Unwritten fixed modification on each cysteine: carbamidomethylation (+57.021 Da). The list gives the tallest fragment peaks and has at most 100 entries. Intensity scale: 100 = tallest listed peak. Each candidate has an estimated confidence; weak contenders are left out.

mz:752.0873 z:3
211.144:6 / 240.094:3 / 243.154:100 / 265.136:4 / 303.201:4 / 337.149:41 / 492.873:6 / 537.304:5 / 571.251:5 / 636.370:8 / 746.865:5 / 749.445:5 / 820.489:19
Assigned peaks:
m/z 303.201: y_3 +GVK
m/z 537.304: y_5 +YA
m/z 636.370: y_6 +V
m/z 749.445: y_7 +I
m/z 820.489: y_8 +A
m/z 337.149: b_3 +(pyro)-QPQ
m/z 571.251: b_5 +FS
m/z 211.144: internal PL
Candidates, best first:
* (pyro)-QPQFSPLILAEQVAIVYAGVK (fairly confident)
Cleavages seen: 7 of 20
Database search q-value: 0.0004
Measured neutral mass: 2253.240 Da

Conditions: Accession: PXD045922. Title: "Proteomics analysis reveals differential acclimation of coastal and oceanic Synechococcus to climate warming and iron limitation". Recorded for this sample: organism: Synechococcus sp; material: cells; medium: Aquil synthetic seawater. Cleavage enzyme: trypsin. Spectrometer: Q Exactive.